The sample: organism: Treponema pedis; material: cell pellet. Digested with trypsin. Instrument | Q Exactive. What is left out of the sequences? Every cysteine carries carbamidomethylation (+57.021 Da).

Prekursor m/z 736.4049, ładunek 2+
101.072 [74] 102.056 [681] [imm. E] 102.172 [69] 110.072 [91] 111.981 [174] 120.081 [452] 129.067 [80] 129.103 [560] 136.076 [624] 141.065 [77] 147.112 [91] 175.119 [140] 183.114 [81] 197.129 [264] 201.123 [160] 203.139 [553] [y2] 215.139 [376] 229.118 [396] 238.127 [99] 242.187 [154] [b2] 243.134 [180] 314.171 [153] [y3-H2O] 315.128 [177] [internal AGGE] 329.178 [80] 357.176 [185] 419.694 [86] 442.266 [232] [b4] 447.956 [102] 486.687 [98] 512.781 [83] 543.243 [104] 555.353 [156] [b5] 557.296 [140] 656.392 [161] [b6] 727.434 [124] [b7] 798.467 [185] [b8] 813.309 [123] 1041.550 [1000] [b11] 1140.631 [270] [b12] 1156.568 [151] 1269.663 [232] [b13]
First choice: IKEAITAAGGEVEIA
Reliability: 0.99
Molecular formula: C64H110N16O23 | Precursor mass error: +1.5 ppm | Share of listed intensity explained: 44% | Precursor neutral mass: 1470.795 Da